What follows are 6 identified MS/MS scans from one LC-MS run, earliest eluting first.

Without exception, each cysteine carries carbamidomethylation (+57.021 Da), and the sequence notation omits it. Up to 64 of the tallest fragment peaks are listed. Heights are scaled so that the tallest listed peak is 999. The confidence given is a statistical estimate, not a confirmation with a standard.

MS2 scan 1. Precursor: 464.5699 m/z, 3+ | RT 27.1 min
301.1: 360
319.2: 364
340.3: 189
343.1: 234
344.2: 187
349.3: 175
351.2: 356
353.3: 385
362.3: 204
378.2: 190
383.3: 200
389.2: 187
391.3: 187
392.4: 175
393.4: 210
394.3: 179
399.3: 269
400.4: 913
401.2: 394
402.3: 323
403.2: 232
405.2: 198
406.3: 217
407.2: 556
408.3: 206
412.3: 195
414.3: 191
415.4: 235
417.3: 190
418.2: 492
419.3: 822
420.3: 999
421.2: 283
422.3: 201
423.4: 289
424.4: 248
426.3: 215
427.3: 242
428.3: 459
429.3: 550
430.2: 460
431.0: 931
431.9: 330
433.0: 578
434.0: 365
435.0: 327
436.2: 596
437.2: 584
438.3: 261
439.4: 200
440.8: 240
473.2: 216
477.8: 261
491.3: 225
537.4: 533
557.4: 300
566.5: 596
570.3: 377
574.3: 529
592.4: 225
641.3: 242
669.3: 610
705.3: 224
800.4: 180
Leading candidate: NKPTEVMTATGSR [99%]
Cleavages seen: 7 of 12
Stretches of unproven order: N1-P3, T4-E5, G11-R13
Peak assignments:
* 319.2 = y3
* 340.3 = b3
* 362.3 = y7(2+)
* 420.3 = y4
* 421.2 = y4 M+1
* 473.2 = y5-H2O
* 491.3 = y5
* 537.4 = b10(2+)
* 570.3 = b5
* 592.4 = y6
* 669.3 = b6
* 800.4 = b7

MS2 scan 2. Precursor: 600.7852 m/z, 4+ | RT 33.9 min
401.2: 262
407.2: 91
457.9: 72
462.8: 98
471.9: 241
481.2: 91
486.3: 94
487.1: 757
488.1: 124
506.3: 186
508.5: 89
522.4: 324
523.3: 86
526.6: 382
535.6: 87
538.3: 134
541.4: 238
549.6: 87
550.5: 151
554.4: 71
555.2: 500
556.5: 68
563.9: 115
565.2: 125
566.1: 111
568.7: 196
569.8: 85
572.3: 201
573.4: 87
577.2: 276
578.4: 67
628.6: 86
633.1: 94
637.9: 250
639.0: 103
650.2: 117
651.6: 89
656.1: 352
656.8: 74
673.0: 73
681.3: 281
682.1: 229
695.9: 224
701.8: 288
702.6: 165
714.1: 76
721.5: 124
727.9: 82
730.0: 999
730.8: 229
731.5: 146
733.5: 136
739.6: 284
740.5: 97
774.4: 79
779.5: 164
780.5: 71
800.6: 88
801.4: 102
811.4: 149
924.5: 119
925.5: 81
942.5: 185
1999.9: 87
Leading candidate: ALLHSEKYPSMVNESHANCGR [99%]
Cleavages seen: 14 of 20
Stretches of unproven order: A1-L2, V12-E14, N18-R21
Peak assignments:
* 401.2 = y7(2+)
* 407.2 = a4
* 471.9 = b8(2+)
* 487.1 = y13(3+)
* 506.3 = y4
* 522.4 = b5
* 523.3 = b5 M+1
* 541.4 = y14(3+)
* 555.2 = b10-H2O(2+) or b10-NH3(2+)
* 572.3 = y10(2+)
* 577.2 = y5
* 578.4 = y5 M+1
* 637.9 = y11(2+)
* 651.6 = b6
* 656.1 = y17(3+)
* 681.3 = y12(2+)
* 701.8 = y18(3+)
* 714.1 = y6
* 730.0 = y13(2+)
* 739.6 = y19(3+)
* 779.5 = b7
* 780.5 = b7 M+1
* 800.6 = b14(2+)
* 801.4 = y7
* 811.4 = y14(2+)
* 924.5 = b8-H2O
* 925.5 = b8-H2O M+1
* 942.5 = b8

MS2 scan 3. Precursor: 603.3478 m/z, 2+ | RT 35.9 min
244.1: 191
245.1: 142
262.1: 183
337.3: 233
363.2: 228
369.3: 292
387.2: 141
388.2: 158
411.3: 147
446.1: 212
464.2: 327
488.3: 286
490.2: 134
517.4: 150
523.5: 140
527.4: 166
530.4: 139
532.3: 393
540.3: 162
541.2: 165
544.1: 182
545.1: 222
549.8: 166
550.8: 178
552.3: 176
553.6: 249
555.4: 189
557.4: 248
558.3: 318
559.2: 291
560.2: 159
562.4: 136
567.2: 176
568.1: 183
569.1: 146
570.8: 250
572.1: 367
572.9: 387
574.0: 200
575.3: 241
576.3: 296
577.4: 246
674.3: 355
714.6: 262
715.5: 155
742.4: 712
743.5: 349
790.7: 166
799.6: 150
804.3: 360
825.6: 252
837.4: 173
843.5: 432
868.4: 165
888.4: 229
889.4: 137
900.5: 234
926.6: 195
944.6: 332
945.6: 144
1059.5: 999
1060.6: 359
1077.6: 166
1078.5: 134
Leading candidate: VIRYPLTTDK [99%]
Cleavages seen: 6 of 9
Stretches of unproven order: V1-R3, P5-L6
Peak assignments:
* 244.1 = y2-H2O
* 262.1 = y2
* 363.2 = y3
* 369.3 = b3
* 464.2 = y4
* 532.3 = b4
* 674.3 = y6
* 742.4 = b6
* 743.5 = b6 M+1
* 825.6 = b7-H2O
* 837.4 = y7
* 843.5 = b7
* 926.6 = b8-H2O
* 944.6 = b8
* 945.6 = b8 M+1
* 1059.5 = b9
* 1060.6 = b9 M+1

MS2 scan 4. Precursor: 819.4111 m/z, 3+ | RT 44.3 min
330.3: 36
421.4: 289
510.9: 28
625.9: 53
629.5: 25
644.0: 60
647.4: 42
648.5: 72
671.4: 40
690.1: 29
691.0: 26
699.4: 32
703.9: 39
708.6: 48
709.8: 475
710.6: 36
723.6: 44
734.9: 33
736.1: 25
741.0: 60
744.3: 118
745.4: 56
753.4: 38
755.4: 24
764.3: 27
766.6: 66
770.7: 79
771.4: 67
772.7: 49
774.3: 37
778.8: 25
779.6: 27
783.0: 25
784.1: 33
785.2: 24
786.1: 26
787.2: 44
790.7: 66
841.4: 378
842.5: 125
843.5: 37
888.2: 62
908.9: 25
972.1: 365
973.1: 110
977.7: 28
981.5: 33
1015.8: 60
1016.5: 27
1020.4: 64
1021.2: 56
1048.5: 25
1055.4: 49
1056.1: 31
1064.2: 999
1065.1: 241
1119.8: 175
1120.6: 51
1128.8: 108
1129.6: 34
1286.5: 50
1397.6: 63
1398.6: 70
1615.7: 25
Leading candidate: TVEPSPAPHPPQFTEPPTVNASR [90%]
Cleavages seen: 7 of 22
Stretches of unproven order: T1-V2, P6-A7, P8-E15, T18-R23
Peak assignments:
* 330.3 = b3
* 421.4 = y8(2+)
* 647.4 = y6
* 709.8 = y20(3+)
* 744.3 = y7 or b14(2+)
* 841.4 = y8
* 842.5 = y8 M+1
* 888.2 = y16(2+)
* 972.1 = y18(2+)
* 1015.8 = y19(2+)
* 1064.2 = y20(2+)
* 1119.8 = y21-H2O(2+)
* 1128.8 = y21(2+)
* 1615.7 = b15

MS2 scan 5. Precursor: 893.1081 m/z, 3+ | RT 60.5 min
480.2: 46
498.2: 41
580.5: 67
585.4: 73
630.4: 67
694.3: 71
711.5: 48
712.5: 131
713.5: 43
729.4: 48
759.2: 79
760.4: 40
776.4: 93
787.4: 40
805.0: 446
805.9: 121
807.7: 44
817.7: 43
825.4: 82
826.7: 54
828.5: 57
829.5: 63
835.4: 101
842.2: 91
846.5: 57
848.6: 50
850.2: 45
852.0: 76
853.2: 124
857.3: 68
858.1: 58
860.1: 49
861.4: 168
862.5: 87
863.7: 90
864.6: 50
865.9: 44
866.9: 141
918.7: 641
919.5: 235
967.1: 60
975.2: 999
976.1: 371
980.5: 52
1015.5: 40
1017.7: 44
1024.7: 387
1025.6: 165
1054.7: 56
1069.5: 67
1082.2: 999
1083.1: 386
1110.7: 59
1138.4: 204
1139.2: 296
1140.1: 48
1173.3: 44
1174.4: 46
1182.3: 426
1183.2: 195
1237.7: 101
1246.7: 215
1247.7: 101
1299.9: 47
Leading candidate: ANESLDVLNLGQYTREDLNEVER [99%]
Cleavages seen: 10 of 22
Stretches of unproven order: A1-N2, S4-L5, Y13-R23
Peak assignments:
* 498.2 = b5-NH3
* 630.4 = b6
* 712.5 = y11(2+)
* 729.4 = b7
* 776.4 = y12(2+)
* 805.0 = y13(2+)
* 825.4 = b8-NH3
* 842.2 = b8
* 861.4 = y14(2+)
* 918.7 = y15(2+)
* 975.2 = y16(2+)
* 1024.7 = y17(2+)
* 1069.5 = b10
* 1082.2 = y18(2+)
* 1138.4 = b20(2+) or y19(2+)
* 1182.3 = y20(2+)
* 1246.7 = y21(2+)

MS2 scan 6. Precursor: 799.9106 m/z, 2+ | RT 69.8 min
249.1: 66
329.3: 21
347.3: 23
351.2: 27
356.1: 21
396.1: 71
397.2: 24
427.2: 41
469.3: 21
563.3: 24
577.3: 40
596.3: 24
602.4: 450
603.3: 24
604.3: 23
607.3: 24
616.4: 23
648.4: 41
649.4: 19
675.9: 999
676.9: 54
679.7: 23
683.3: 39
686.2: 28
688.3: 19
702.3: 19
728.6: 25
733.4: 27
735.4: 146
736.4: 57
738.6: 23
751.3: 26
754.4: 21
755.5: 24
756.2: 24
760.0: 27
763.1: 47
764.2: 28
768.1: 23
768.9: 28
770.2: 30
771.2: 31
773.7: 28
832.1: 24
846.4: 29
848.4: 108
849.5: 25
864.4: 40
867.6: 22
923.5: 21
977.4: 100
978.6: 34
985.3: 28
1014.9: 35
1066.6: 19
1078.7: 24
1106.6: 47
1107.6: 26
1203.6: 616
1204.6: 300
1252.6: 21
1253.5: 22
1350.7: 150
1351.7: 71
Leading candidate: TFFPEEISAMVLSK [99%]
Cleavages seen: 9 of 13
Stretches of unproven order: T1-F2, M10-V11, L12-K14
Peak assignments:
* 249.1 = b2
* 329.3 = y3-H2O
* 347.3 = y3
* 396.1 = b3
* 397.2 = b3 M+1
* 577.3 = y5
* 602.4 = y11(2+)
* 648.4 = y6
* 649.4 = y6 M+1
* 675.9 = y12(2+)
* 733.4 = b6-H2O
* 735.4 = y7
* 736.4 = y7 M+1
* 751.3 = b6
* 846.4 = b7-H2O
* 848.4 = y8
* 849.5 = y8 M+1
* 864.4 = b7
* 977.4 = y9
* 978.6 = y9 M+1
* 1106.6 = y10
* 1107.6 = y10 M+1
* 1203.6 = y11
* 1204.6 = y11 M+1
* 1252.6 = b11
* 1350.7 = y12
* 1351.7 = y12 M+1

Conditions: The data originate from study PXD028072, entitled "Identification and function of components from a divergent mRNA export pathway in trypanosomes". The sample was prepared from Trypanosoma cruzi Dm28c. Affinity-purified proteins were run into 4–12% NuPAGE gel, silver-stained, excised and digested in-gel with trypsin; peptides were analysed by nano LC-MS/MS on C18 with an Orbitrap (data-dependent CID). Recorded for this sample: strain: Dm28c; genotype: wild type. Proteins were digested with trypsin. For these measurements the instrument was LTQ Orbitrap XL ETD. Fragment masses are of low resolution, good to about 0.5 m/z.